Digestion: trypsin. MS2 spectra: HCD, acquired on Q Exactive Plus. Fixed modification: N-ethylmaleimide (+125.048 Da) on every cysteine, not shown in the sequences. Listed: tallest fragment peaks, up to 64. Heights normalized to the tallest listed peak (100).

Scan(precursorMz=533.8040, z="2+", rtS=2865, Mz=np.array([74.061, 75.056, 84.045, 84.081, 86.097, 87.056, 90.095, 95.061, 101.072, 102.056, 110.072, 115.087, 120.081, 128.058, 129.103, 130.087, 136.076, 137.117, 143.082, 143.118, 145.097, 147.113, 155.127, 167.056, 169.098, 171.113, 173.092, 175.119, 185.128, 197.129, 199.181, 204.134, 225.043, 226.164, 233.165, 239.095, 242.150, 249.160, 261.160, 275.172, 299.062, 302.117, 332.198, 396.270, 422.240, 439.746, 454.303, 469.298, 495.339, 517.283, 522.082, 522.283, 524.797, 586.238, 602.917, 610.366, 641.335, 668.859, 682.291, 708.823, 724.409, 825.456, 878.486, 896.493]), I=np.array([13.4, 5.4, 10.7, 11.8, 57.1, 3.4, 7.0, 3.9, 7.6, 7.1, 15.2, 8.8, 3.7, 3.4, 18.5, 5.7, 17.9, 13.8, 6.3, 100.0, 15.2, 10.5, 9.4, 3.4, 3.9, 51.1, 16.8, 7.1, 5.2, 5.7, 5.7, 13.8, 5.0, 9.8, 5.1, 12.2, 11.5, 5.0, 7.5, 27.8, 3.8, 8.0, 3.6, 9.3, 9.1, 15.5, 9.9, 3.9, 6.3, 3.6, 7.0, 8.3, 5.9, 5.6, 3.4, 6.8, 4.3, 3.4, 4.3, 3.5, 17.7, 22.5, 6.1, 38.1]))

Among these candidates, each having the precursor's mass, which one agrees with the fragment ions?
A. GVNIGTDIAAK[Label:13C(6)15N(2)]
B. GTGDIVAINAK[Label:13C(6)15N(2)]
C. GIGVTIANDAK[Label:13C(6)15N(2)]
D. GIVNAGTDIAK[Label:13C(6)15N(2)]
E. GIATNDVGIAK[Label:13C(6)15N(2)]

It is E, GIATNDVGIAK[Label:13C(6)15N(2)]. Ion matches (b and y): 2 for A, 2 for B, 4 for C, 4 for D and 10 for E.

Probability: 99%
Explained peaks: 155.127 y1 | 226.164 y2 | 396.270 y4 | 495.339 y5 | 610.366 y6 | 724.409 y7 | 825.456 y8 | 896.493 y9 | 171.113 b2 | 242.150 b3 | 137.117 y1-18 | 878.486 y9-18 | 439.746 y9-18^2 | 143.118 a2 | 524.797 prec-18^2 | 145.097 internal AT-28 | 173.092 internal AT | 185.128 internal IA | 74.061 T immonium | 86.097 L/I immonium | 87.056 N immonium